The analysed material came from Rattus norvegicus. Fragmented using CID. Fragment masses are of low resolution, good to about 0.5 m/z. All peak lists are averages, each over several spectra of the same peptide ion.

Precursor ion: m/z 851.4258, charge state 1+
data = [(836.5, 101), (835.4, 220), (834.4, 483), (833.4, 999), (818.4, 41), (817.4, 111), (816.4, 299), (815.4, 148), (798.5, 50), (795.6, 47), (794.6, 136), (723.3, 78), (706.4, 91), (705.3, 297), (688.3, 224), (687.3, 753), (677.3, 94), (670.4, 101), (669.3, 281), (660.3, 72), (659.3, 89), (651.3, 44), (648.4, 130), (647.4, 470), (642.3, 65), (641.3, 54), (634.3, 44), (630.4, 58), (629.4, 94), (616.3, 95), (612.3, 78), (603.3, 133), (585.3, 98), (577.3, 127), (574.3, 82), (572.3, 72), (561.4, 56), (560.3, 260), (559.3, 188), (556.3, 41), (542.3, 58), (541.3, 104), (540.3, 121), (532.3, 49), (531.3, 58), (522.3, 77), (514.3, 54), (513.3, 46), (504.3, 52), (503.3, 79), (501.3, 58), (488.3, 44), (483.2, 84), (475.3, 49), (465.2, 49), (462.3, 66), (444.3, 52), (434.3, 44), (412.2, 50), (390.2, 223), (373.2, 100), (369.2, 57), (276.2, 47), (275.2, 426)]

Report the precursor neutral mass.
The neutral mass is 850.419 Da, from (m/z − 1.00728) × 1.

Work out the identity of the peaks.
  275.2 y3+
  373.2 y4-NH3+
  390.2 y4+
  559.3 b6-H2O+
  560.3 y6+
  561.4 y6+ isotope
  577.3 b6+
  616.3 b7-H2O+
  629.4 y7-H2O+
  647.4 y7+
  648.4 y7+ isotope
  677.3 a8+
  687.3 b8-H2O+
  688.3 b8-H2O+ isotope
  705.3 b8+
  706.4 b8+ isotope
  833.4 p-H2O+

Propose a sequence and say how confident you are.
GFSGLDGAK (confidence 0.99)

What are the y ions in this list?
y3, y4, y6 and y7.